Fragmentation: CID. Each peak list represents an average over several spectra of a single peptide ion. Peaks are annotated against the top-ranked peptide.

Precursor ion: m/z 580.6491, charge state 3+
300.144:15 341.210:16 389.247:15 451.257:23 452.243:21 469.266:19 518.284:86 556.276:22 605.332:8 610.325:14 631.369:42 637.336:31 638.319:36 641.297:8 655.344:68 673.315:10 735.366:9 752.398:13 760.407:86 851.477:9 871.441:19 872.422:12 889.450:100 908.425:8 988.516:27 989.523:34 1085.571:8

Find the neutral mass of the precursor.
1738.925 Da = 3 × (m/z − 1.00728).

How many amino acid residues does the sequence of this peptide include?
It has 14 residues.

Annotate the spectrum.
- 389.247: y3 +TLR
- 518.284: y4 +E
- 631.369: y5 +I
- 760.407: y6 +E
- 889.450: y7 +E
- 988.516: y8 +V
- 1085.571: y9 +P
- 341.210: b3 +QLV
- 469.266: b4 +Q
- 655.344: b5 +W
- 752.398: b6 +P
- 851.477: b7 +V
- 871.441: y7-18
- 872.422: y7-17
- 451.257: b4-18
- 452.243: b4-17
- 637.336: b5-18
- 638.319: b5-17
- 735.366: b6-17

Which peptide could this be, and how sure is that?
QLVQWPVEEIETLR (almost certain, 99%)

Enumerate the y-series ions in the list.
y3, y4, y5, y6, y7, y8 and y9.

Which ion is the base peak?
m/z 889.450 is y7: the last 7 residues (EEIETLR), charge 1+.